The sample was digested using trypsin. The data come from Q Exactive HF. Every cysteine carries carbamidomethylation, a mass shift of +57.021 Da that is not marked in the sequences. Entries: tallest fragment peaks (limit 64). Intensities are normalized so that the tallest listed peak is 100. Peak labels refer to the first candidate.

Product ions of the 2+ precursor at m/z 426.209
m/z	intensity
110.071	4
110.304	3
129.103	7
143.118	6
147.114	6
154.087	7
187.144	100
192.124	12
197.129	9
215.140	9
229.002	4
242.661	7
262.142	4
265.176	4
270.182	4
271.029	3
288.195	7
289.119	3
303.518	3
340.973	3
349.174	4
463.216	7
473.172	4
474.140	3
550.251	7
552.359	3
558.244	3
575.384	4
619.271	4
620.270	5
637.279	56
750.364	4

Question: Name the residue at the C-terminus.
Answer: The residue is lysine (K).

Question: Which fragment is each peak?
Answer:
ion	m/z
y1	147.114
y2	262.142
y3	349.174
y4	463.216
y5	550.251
y6	637.279
y7	750.364
b2	215.140
y1-H2O	129.103
y6-H2O	619.271
b2-H2O	197.129
a2	187.144

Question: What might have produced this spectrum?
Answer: TLSSNSDK
ID confidence: 0.99

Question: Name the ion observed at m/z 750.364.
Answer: m/z: 750.364 | Ion: y7 | Description: the last 7 residues (LSSNSDK), charge 1+

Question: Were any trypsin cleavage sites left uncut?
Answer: No missed sites.

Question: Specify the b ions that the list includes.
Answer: b2.

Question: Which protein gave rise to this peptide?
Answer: Laminin subunit alpha-3 (LAMA3, Q16787), residues 2218 to 2225.